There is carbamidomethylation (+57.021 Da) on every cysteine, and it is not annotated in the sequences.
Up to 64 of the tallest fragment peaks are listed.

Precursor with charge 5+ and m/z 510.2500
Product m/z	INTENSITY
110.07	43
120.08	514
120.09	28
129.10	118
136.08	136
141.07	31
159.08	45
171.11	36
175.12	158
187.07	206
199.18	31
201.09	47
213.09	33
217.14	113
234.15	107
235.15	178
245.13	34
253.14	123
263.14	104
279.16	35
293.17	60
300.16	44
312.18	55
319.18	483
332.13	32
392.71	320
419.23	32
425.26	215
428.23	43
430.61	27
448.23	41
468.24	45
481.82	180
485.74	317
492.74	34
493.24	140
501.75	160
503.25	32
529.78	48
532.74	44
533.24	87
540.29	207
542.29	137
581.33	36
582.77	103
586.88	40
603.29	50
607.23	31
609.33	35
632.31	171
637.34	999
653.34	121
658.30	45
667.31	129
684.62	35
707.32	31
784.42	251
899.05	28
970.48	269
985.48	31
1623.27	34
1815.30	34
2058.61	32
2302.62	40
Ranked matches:
1. QKDLLEQM(+15.99)MAEMIGEFPDLHR: 0.95
Calculated mass: 2546.1968 Da; Bond coverage: 11 of 20; Protein: TraB domain-containing protein (TRABD, Q9H4I3); Position in protein: 233-253; Observed mass: 2546.214 Da
Peak annotations: 175.12 (y1), 312.18 (y2), 425.26 (y3), 540.29 (y4), 637.34 (y5), 319.18 (y5 2+), 784.42 (y6), 392.71 (y6 2+), 970.48 (y8), 485.74 (y8 2+), 542.29 (y9 2+), 428.23 (b7 2+), 501.75 (b8 2+), 667.31 (b11 2+), 448.23 (y7-H2O 2+), 468.24 (b4-NH3), 581.33 (b5-NH3), 419.23 (b7-H2O 2+), 492.74 (b8-H2O 2+), 493.24 (b8-NH3 2+), 658.30 (b11-H2O 2+), 159.08 (internal GE-CO), 171.11 (internal IG), 187.07 (internal GE), 201.09 (internal AE), 213.09 (internal PD), 217.14 (internal MI-CO), 245.13 (internal MI), 300.16 (internal IGE), 332.13 (internal MAE), 110.07 (imm(H)), 120.08 (imm(F))

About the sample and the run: Derived from Homo sapiens. Peptides were generated by digestion with trypsin. Fragmentation was carried out by HCD.